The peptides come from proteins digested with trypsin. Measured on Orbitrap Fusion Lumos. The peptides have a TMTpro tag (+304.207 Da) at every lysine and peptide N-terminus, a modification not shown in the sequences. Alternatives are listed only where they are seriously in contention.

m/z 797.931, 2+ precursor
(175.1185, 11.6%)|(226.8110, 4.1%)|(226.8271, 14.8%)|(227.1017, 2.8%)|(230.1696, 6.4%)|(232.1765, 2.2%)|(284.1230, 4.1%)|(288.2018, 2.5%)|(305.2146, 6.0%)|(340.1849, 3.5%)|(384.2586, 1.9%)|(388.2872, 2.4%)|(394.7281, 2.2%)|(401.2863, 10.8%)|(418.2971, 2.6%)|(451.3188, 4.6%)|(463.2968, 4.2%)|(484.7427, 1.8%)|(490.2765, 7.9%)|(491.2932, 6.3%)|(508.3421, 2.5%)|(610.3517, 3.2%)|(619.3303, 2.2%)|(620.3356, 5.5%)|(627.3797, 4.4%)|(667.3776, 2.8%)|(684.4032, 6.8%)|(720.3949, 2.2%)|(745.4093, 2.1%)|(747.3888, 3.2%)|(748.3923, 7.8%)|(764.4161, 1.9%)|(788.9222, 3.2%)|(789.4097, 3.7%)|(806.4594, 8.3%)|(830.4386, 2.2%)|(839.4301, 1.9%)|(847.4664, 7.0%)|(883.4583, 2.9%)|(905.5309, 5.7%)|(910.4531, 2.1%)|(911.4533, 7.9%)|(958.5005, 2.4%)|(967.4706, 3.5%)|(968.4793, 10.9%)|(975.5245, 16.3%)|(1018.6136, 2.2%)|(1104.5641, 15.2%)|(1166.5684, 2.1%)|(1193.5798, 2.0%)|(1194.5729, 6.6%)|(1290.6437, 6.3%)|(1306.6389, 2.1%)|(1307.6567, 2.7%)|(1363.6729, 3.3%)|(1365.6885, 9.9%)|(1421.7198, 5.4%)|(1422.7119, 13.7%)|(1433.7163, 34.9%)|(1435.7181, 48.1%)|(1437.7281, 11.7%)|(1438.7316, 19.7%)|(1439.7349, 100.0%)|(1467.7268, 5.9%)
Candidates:
1. WEQYGPELLR [0.99]
Modified residues: only the fixed ones; Chemical formula: C68[13C]7H112N16[15N]2O20; Share of listed intensity explained: 32%; Cleavages seen: 8 of 9; Measured neutral mass: 1593.847 Da
Peaks accounted for: 975.5245 (y8); 1104.5641 (y9); 175.1185 (y1); 968.4793 (b5); 401.2863 (y3); 911.4533 (b4); 748.3923 (b3); 847.4664 (y7); 684.4032 (y6); 1194.5729 (b7); 491.2932 (b1); 305.2146 (whole tag); 620.3356 (b2); 627.3797 (y5); 463.2968 (a1); 284.1230 (internal GPE); 789.4097 (p-NH3++); 340.1849 (internal PEL); 610.3517 (y5-NH3); 788.9222 (p-H2O++); 883.4583 (a4); 667.3776 (y6-NH3); 1307.6567 (b8); 288.2018 (y2); 958.5005 (y8-NH3); 720.3949 (a3); 830.4386 (y7-NH3); 384.2586 (y3-NH3)